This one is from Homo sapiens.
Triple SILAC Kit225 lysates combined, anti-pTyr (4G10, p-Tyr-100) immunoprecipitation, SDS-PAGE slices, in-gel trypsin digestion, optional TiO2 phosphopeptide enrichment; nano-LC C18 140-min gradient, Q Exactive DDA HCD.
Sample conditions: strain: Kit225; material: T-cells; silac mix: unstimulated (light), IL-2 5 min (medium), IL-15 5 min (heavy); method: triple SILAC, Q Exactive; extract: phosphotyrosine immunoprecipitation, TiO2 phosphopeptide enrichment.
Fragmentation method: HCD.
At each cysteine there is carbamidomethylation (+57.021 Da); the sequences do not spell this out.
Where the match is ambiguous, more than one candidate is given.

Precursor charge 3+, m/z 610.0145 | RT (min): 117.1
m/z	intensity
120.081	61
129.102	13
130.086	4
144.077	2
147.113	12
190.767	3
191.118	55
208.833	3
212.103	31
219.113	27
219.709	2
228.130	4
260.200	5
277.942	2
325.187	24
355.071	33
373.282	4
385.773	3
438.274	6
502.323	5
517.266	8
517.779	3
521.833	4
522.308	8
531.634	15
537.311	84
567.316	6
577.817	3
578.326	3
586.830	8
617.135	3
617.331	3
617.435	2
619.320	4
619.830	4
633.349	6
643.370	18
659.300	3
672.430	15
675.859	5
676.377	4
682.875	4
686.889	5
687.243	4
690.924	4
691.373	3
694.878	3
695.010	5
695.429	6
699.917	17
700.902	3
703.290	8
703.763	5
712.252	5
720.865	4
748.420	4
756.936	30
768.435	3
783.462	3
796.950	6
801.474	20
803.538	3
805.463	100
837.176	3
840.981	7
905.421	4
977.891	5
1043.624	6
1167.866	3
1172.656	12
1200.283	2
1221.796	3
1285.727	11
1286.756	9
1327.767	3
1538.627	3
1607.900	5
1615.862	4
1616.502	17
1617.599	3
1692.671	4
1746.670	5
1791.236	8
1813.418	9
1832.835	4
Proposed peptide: FAPNILENKEGLELLK
Match probability: 99%
Alternatives: none found
Modified residues: none | Bonds covered: 13 of 15 | Source protein: Alpha-enolase (ENO1, P06733) | Organism: Homo sapiens | Neutral mass: 1827.022 Da | Order taken from the database: N8-K9, G11-L12
Fragment annotation:
| m/z | ion |
|---|---|
| 120.081 | immonium F |
| 129.102 | y1-18 |
| 130.086 | y1-17 |
| 147.113 | y1 |
| 191.118 | a2 |
| 212.103 | int PN |
| 219.113 | b2 |
| 260.200 | y2 |
| 325.187 | int PNI |
| 373.282 | y3 |
| 438.274 | int PNIL |
| 502.323 | y4 |
| 522.308 | y9^2 |
| 537.311 | y14^3 |
| 567.316 | int PNILE |
| 586.830 | y10^2 |
| 643.370 | y11^2 |
| 672.430 | y6 |
| 699.917 | y12^2 |
| 748.420 | y13-17^2 |
| 756.936 | y13^2 |
| 783.462 | y7-18 |
| 796.950 | y14-17^2 |
| 801.474 | y7 |
| 805.463 | y14^2 |
| 840.981 | y15^2 |
| 1172.656 | y10 |